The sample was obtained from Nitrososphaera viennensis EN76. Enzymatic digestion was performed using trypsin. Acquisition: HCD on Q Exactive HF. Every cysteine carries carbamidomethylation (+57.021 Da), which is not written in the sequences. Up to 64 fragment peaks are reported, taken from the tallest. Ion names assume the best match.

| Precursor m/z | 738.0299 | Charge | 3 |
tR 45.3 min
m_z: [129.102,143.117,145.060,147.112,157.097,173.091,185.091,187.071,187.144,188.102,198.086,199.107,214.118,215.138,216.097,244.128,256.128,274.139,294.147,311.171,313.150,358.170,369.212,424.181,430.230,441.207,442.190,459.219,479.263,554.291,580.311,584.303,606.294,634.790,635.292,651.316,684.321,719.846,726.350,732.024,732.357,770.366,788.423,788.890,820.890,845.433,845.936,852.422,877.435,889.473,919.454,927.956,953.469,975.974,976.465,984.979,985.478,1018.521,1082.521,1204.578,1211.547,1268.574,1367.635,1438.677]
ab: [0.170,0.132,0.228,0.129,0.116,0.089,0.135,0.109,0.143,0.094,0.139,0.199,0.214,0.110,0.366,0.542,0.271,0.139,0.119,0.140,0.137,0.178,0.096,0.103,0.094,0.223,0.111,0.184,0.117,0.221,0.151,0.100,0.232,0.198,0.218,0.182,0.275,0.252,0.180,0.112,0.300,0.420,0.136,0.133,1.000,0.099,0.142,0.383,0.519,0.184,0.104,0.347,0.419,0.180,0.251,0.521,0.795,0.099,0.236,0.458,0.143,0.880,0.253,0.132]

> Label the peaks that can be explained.
147.112	y1+
294.147	y2+
479.263	y4+
580.311	y5+
852.422	y8+
953.469	y9+
1211.547	y11+
1268.574	y12+
634.790	y12++
1367.635	y13+
684.321	y13++
1438.677	y14+
719.846	y14++
770.366	y15++
820.890	y16++
877.435	y17++
927.956	y18++
984.979	y19++
145.060	b2+
244.128	b3+
358.170	b4+
459.219	b5+
845.433	b9+
129.102	y1-H2O+
788.423	y8-CH4SO+
889.473	y9-CH4SO+
1204.578	y12-CH4SO+
788.890	y16-CH4SO++
975.974	y19-H2O++
976.465	y19-NH3++
441.207	b5-H2O+
442.190	b5-NH3+
554.291	b6-H2O+
732.024	p-H2O+++
732.357	p-NH3+++
157.097	internal-GV
173.091	internal-TA
187.071	internal-GE
187.144	internal-TL-CO
188.102	internal-NT-CO
198.086	internal-NT-H2O
214.118	internal-VN
215.138	internal-TL
216.097	internal-NT
256.128	internal-TTA-H2O
274.139	internal-TTA
430.230	internal-NTLT
635.292	y12++ 13C
985.478	y19++ 13C

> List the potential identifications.
1) SGVNTLTTAVGEETGTNTGKM(ox)K, probability 99%

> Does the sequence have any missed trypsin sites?
Yes, 1; the enzyme did not cut after K20.

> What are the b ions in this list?
b2, b3, b4, b5 and b9.